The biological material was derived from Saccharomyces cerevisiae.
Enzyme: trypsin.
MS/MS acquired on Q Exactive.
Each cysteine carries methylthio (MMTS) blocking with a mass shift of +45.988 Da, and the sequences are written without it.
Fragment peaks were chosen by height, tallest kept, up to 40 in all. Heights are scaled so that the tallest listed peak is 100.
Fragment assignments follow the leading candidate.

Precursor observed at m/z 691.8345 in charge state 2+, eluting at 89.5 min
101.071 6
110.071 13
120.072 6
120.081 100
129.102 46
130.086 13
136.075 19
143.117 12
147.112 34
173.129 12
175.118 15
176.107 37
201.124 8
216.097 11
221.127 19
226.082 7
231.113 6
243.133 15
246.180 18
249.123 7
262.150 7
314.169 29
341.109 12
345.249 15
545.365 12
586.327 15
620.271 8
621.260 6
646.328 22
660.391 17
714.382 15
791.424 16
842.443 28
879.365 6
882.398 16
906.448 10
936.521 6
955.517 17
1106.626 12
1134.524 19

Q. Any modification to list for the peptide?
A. Negative.

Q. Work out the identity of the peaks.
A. 120.081: Imm-F, 129.102: y1-H2O+, 130.086: y1-NH3+, 147.112: y1+, 173.129: int(SI-CO), 201.124: int(SI), 216.097: int(TN), 221.127: a2+, 231.113: b2-H2O+, 246.180: y2+, 249.123: b2+, 345.249: y3+, 545.365: y5+, 660.391: y6+, 791.424: y7+, 906.448: y8+, 1134.524: y10+

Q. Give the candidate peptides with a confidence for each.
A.
1. FTNNDMDSIVVK (confidence 99%)

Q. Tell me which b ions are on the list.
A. b2.

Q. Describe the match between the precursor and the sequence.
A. m/z (calc) = 691.8347; error = -0.2 ppm.